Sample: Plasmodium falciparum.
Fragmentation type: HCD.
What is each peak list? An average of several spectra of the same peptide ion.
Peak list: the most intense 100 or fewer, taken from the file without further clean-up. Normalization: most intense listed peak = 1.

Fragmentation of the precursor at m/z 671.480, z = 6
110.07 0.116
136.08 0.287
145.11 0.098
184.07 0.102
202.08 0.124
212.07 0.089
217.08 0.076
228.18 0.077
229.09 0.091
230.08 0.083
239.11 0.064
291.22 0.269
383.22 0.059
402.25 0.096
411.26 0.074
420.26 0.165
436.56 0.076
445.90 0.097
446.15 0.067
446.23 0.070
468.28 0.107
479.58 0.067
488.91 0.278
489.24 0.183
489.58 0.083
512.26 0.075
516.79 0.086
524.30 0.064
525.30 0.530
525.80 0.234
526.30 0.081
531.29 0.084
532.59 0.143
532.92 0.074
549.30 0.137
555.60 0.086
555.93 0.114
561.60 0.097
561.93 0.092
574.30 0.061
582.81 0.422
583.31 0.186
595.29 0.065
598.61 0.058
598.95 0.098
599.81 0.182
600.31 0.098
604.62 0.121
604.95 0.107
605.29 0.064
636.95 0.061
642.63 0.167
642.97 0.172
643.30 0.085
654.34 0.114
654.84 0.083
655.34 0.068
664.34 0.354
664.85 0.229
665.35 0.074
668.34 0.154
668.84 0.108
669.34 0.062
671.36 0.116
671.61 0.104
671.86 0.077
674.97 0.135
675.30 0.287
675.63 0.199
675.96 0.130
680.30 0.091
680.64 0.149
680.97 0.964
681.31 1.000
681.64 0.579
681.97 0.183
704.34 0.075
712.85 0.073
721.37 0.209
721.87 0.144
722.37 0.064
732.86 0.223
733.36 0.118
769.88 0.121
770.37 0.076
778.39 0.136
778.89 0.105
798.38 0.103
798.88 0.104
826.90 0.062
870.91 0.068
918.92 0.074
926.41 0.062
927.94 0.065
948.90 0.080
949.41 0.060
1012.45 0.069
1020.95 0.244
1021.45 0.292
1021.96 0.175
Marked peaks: 110.07 immonium H, 136.08 immonium Y, 145.11 cleaved tag, 184.07 int(NS-H2O), 202.08 int(NS), 217.08 int(SE), 229.09 int(NN), 230.08 int(ND), 291.22 y1, 383.22 b2, 402.25 y2-H2O, 411.26 y4(2+), 420.26 y2, 445.90 b9(3+), 446.15 int(SEND), 446.23 b9(3+) isotope, 468.28 y5(2+), 488.91 b10(3+), 489.24 b10(3+) isotope, 489.58 b10(3+) 2nd isotope, 512.26 b3, 516.79 y6-NH3(2+), 525.30 y6(2+), 525.80 y6(2+) isotope, 526.30 y6(2+) 2nd isotope, 531.29 y3-H2O, 532.59 b11(3+), 532.92 b11(3+) isotope, 549.30 y3, 561.60 b12(3+), 561.93 b12(3+) isotope, 574.30 y7-NH3(2+), 582.81 y7(2+), 583.31 y7(2+) isotope, 599.81 b8(2+), 600.31 b8(2+) isotope, 604.62 b13(3+), 604.95 b13(3+) isotope, 605.29 b13(3+) 2nd isotope, 642.63 b14(3+), 642.97 b14(3+) isotope, 643.30 b14(3+) 2nd isotope, 664.34 y8(2+), 664.85 y8(2+) isotope, 665.35 y8(2+) 2nd isotope, 668.34 b9(2+), 668.84 b9(2+) isotope, 669.34 b9(2+) 2nd isotope, 680.97 b15(3+), 681.31 b15(3+) isotope, 681.64 b15(3+) 2nd isotope, 681.97 b15(3+) 3rd isotope, 712.85 y9-NH3(2+), 721.37 y9(2+), 721.87 y9(2+) isotope, 722.37 y9(2+) 2nd isotope, 732.86 b10(2+), 733.36 b10(2+) isotope, 769.88 y10-NH3(2+), 770.37 y10-NH3(2+) isotope, 778.39 y10(2+), 778.89 y10(2+) isotope, 798.38 b11(2+), 798.88 b11(2+) isotope, 826.90 y11-NH3(2+), 926.41 b7, 1012.45 b15-NH3(2+), 1020.95 b15(2+), 1021.45 b15(2+) isotope, 1021.96 b15(2+) 2nd isotope
Best candidate: (itraq4)-THEGNNEK(itraq4)HEMSENDINSNNNYDNNK(itraq4)EEK(itraq4) (99%)
Mods: an iTRAQ 4-plex tag on the N-terminus, an iTRAQ 4-plex tag on K8, an iTRAQ 4-plex tag on K26 and an iTRAQ 4-plex tag on K29
Theoretical neutral mass: 4022.8384 Da
Explained intensity: 80%
Cleavages seen: 21 of 28
Order not shown by the fragments: T1-H2, G4-E7, I16-N19